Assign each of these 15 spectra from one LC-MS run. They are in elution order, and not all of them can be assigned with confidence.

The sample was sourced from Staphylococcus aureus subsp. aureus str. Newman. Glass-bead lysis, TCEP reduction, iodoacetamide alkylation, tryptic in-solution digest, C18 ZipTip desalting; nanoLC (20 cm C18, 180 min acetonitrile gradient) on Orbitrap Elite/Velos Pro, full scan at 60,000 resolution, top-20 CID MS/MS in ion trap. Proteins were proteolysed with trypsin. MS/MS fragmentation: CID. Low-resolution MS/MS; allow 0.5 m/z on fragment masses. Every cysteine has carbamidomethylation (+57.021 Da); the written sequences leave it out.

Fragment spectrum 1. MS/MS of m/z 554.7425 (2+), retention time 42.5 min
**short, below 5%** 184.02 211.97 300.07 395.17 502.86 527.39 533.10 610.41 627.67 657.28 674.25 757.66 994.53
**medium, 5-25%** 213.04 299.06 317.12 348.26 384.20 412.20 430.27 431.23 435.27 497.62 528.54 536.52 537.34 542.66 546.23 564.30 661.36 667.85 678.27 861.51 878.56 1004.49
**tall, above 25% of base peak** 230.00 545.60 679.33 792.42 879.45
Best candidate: NDSLDESYR[+10.0083], firm, 99%
Error: -0.3 ppm
Backbone bonds with an ion: 7 of 8
Measured neutral mass: 1107.470 Da
Fragment annotation: b2-H2O 211.97; b2-NH3 213.04; b2 230.00; b3-H2O 299.06; b3 317.12; y2 348.26; b4-H2O 412.20; b4 430.27; y3 435.27; b5-H2O 527.39; p-H2O²⁺ 545.60; y4 564.30; b6-NH3 657.28; y5-H2O 661.36; b6 674.25; y5 679.33; y6 792.42; y7-H2O 861.51; y7 879.45; y8 994.53

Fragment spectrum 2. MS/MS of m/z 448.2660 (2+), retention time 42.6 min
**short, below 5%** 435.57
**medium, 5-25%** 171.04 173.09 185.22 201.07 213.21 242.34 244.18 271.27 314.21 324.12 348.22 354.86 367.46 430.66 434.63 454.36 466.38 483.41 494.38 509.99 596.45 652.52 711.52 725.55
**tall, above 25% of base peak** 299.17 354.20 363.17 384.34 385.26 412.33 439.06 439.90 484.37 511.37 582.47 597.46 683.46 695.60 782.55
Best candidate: IGQLVAER[+10.0083], firm, 99%
Error: +1.4 ppm
Backbone bonds with an ion: 7 of 7
Measured neutral mass: 894.517 Da
Fragment annotation: y1 185.22; a3 271.27; b3 299.17; y2 314.21; y6²⁺ 363.17; a4 384.34; y3 385.26; b4 412.33; p-H2O²⁺ 439.06; y4-H2O 466.38; a5 483.41; y4 484.37; b5-NH3 494.38; b5 511.37; b6 582.47; y5 597.46; b7 711.52; y6 725.55; y7 782.55

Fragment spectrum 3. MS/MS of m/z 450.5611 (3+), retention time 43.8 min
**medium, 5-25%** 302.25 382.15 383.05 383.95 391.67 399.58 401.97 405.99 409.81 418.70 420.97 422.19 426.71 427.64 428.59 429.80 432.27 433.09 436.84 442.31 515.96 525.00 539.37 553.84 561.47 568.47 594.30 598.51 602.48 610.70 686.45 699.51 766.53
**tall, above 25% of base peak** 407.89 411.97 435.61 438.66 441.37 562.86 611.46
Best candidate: unidentified
Measured neutral mass: 1348.661 Da

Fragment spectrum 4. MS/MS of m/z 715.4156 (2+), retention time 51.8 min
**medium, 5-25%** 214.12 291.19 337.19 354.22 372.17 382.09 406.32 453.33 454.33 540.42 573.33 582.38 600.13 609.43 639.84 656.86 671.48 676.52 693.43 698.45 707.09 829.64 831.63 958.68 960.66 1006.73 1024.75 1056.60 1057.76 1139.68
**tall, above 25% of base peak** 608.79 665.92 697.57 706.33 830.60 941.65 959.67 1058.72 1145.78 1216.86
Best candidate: VNASVEPTLIDK[+8.0142]K[+8.0142], firm, 99%
Error: +0.5 ppm
Backbone bonds with an ion: 9 of 12
Measured neutral mass: 1428.817 Da
Fragment annotation: b2 214.12; y2 291.19; b4-H2O 354.22; b4 372.17; y3 406.32; b5-H2O 453.33; y10²⁺ 573.33; b6-H2O 582.38; y11-H2O²⁺ 600.13; y11²⁺ 608.79; y12-H2O²⁺ 656.86; y12²⁺ 665.92; b7 697.57; b7 M+1 698.45; p-H2O²⁺ 706.33; y7 830.60; y7 M+1 831.63; y8-H2O 941.65; y8 959.67; y8 M+1 960.66; b10-H2O 1006.73; b10 1024.75; y9 1058.72; b11 1139.68; y10 1145.78; y11 1216.86

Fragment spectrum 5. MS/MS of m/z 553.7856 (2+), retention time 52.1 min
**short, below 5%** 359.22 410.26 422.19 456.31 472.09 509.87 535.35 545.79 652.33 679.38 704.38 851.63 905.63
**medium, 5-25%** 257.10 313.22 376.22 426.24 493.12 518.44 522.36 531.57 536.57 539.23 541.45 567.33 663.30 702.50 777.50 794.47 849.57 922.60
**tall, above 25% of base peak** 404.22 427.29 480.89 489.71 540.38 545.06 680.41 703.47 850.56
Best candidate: AGQFYINQR[+10.0083], firm, 99%
Error: +2.0 ppm
Backbone bonds with an ion: 8 of 8
Measured neutral mass: 1105.557 Da
Fragment annotation: b3 257.10; y2 313.22; a4 376.22; b4 404.22; y3-NH3 410.26; y3 427.29; y7²⁺ 489.71; y8²⁺ 518.44; y4-H2O 522.36; y4 540.38; y4 M+1 541.45; p-H2O²⁺ 545.06; b5 567.33; a6 652.33; b6-NH3 663.30; b6 680.41; y5 703.47; y5 M+1 704.38; b7-NH3 777.50; b7 794.47; y6 850.56; y6 M+1 851.63; b8 922.60

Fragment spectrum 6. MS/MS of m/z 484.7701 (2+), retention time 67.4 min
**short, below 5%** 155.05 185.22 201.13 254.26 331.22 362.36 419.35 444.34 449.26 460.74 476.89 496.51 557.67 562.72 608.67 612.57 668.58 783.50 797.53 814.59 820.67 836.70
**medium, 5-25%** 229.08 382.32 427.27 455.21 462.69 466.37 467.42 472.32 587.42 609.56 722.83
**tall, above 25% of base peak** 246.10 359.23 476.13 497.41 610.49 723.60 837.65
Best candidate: MNIIDQVK[+8.0142], firm, 99%
Error: +0.5 ppm
Backbone bonds with an ion: 7 of 7
Measured neutral mass: 967.526 Da
Fragment annotation: y1 155.05; b2-NH3 229.08; b2 246.10; y2 254.26; a3 331.22; b3 359.23; y6²⁺ 362.36; y3 382.32; y7²⁺ 419.35; a4 444.34; b4-NH3 455.21; b4 472.32; p-H2O²⁺ 476.13; y4 497.41; b5 587.42; y5 610.49; y6 723.60; b7-NH3 797.53; b7 814.59; y7-NH3 820.67; y7 837.65

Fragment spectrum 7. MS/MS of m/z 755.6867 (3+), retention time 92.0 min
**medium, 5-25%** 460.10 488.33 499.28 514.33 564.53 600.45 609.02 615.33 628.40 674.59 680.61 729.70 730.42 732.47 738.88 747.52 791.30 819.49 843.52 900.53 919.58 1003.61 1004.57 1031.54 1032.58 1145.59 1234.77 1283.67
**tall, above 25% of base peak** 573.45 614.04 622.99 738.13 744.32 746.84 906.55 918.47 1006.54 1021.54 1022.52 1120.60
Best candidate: YMHSNVSVLNVDDYENSIR[+10.0083], firm, 99%
Error: -1.1 ppm
Backbone bonds with an ion: 9 of 18
Measured neutral mass: 2264.038 Da
Fragment annotation: y4 499.28; b10-H2O²⁺ 564.53; b10²⁺ 573.45; y10-H2O²⁺ 609.02; b11-H2O²⁺ 614.04; b5-H2O 615.33; b11²⁺ 622.99; y5 628.40; y11²⁺ 674.59; b12²⁺ 680.61; b6 732.47; b13²⁺ 738.13; b7 or b14²⁺ 819.49; b8-H2O 900.53; y7 906.55; b8 918.47; b8 M+1 919.58; y8 1021.54; y8 M+1 1022.52; b9 1031.54; b9 M+1 1032.58; y9 1120.60; b10 1145.59; y10 1234.77

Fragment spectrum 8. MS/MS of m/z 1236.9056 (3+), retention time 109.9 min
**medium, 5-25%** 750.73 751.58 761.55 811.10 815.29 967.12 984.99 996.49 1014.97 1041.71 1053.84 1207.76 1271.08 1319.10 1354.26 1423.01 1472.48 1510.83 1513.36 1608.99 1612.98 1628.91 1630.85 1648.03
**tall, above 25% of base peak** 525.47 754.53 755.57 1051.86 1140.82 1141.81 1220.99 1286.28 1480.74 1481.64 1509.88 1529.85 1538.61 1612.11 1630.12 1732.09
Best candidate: TEGEAFDPNIHQAVVQDDNPDFESGEITQELQK[+8.0142], good, 90%
Error: -0.1 ppm
Backbone bonds with an ion: 8 of 32
Measured neutral mass: 3707.695 Da
Fragment annotation: y4 525.47; y6 754.53; y14²⁺ 815.29; y9 1053.84; y10 1140.82; b22²⁺ 1220.99; y25-H2O²⁺ 1423.01; b14 1509.88; b14 M+1 1510.83; b15 1608.99; y14 1628.91

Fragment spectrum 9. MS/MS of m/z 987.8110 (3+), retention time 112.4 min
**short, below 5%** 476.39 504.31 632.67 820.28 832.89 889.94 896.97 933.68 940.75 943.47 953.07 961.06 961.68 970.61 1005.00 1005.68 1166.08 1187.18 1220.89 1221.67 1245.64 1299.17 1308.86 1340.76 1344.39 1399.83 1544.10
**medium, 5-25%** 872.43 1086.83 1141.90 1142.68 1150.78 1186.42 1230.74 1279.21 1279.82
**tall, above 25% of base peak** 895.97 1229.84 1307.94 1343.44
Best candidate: YLAGVSAQYESEVVYHNMEK[+8.0142]ELEEK[+8.0142], firm, 99%
Error: +0.9 ppm
Backbone bonds with an ion: 10 of 24
Measured neutral mass: 2960.411 Da
Fragment annotation: b5 504.31; y20³⁺ 820.28; y23³⁺ 895.97; y24³⁺ 933.68; y15²⁺ 940.75; y16²⁺ 1005.00; y17²⁺ 1086.83; y18²⁺ 1150.78; y19²⁺ 1186.42; y20²⁺ 1229.84; y21²⁺ 1279.21; y22²⁺ 1307.94; y23²⁺ 1343.44

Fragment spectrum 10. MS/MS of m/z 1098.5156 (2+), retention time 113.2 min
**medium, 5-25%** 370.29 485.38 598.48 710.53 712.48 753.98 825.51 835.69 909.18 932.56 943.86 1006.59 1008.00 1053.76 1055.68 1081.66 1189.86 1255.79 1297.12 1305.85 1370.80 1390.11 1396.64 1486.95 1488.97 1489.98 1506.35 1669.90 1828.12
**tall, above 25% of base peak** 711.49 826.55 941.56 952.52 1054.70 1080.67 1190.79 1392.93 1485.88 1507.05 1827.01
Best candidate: YESFYNSDK[+8.0142]LDDILDQGR[+10.0083], firm, 99%
Error: +1.3 ppm
Backbone bonds with an ion: 14 of 17
Measured neutral mass: 2195.017 Da
Fragment annotation: y3 370.29; y4 485.38; y5 598.48; y6 711.49; y6 M+1 712.48; y13²⁺ 753.98; y7 826.55; y14²⁺ 835.69; y15²⁺ 909.18; y8 941.56; y16²⁺ 952.52; b8 1006.59; y9 1054.70; y9 M+1 1055.68; y10 1190.79; b10 1255.79; y11 1305.85; b11 1370.80; y12 1392.93; b12 1485.88; b12 M+1 1486.95; y13-H2O 1488.97; y13-H2O M+1 1489.98; y13 1507.05; y14 1669.90; b15 1827.01; b15 M+1 1828.12

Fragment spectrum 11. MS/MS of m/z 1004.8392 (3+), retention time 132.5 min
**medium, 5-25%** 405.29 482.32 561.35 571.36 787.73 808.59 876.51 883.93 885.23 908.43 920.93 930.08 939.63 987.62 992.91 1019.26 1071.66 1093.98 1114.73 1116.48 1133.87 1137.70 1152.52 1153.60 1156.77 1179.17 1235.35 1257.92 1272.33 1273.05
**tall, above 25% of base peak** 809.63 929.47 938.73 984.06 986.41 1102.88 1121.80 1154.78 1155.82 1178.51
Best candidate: DINK[+8.0142]ETVSFIPNYDDTTLEPMVLPSR[+10.0083], good, 90%
Error: +1.4 ppm
Backbone bonds with an ion: 6 of 25
Measured neutral mass: 3011.496 Da
Fragment annotation: y4 482.32; b7 808.59; y7 809.63; y16²⁺ 929.47; y8 938.73; y8 M+1 939.63; y17²⁺ 986.41; b19²⁺ 1102.88; b10-H2O 1137.70; y20²⁺ or y10 1152.52; b10 1155.82; b10 M+1 1156.77

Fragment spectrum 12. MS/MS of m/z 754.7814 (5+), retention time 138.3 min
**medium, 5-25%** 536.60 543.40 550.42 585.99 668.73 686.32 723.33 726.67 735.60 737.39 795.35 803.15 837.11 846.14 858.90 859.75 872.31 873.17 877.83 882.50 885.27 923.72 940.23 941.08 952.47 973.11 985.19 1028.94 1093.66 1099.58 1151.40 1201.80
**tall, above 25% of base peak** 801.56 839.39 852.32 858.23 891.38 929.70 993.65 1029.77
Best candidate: IMTEHLNIFVGLTDEAQNAEIMIEK[+8.0142]EEDQK[+8.0142]EK[+8.0142], good, 90%
Error: +1.4 ppm
Backbone bonds with an ion: 10 of 31
Measured neutral mass: 3768.871 Da
Fragment annotation: b9²⁺ 550.42; b13²⁺ 735.60; y20³⁺ 801.56; y13²⁺ 837.11; b7 839.39; y22³⁺ 858.23; y23³⁺ 891.38; y15²⁺ 929.70; y24³⁺ 940.23; b8 952.47; y16²⁺ or b26³⁺ 993.65; y17²⁺ 1028.94; y18²⁺ 1093.66; b9 1099.58; y19²⁺ 1151.40; y20²⁺ 1201.80

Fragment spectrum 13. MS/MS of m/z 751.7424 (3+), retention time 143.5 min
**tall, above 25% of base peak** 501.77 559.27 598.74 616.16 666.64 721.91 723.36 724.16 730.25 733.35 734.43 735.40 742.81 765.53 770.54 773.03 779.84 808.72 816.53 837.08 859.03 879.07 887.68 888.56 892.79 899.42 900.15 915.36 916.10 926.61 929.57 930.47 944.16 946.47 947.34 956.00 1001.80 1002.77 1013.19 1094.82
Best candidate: FTEPIVQALQSLGVNAELTGR[+10.0083], tentative, 40%
Measured neutral mass: 2252.205 Da
Fragment annotation: b14-H2O²⁺ 733.35; b14²⁺ 742.81; y7 770.54; b17²⁺ 899.42; y9 926.61; b18²⁺ 956.00

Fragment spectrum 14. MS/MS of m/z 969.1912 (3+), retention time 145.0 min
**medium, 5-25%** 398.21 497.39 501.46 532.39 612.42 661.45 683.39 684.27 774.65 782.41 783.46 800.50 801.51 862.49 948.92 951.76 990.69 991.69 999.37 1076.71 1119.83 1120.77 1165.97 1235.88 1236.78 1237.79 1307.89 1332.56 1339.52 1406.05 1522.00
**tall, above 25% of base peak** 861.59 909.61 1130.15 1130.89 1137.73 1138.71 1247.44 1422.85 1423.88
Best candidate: DIAIYAPLTGEFVK[+8.0142]IEDIPDPVFAQK[+8.0142], good, 90%
Error: +0.8 ppm
Backbone bonds with an ion: 7 of 25
Measured neutral mass: 2904.552 Da
Fragment annotation: y4 501.46; y8 909.61; b18²⁺ 999.37; y20²⁺ 1130.15; y10 1137.73; y10 M+1 1138.71; y21²⁺ 1165.97; y22²⁺ 1247.44; y24²⁺ 1339.52

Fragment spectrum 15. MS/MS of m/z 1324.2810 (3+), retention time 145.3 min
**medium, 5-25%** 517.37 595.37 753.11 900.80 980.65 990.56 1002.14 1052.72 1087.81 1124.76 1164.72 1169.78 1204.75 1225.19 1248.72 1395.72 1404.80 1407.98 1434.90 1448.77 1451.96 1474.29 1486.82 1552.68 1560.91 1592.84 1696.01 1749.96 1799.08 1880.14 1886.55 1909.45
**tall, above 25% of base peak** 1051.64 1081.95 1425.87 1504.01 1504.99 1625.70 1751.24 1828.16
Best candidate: EADNTEK[+8.0142]QTVTSLMEIMYEDMPQNLAEQYEIYK[+8.0142], good, 90%
Error: +0.8 ppm
Backbone bonds with an ion: 9 of 32
Measured neutral mass: 3969.821 Da
Fragment annotation: y7 980.65; y8 1051.64; y8 M+1 1052.72; b10 1124.76; y9 1164.72; b13 1425.87; b25-H2O²⁺ 1451.96; y12-NH3 1486.82; y12 1504.01; y12 M+1 1504.99; b27²⁺ 1560.91; y14 1749.96; b16 1799.08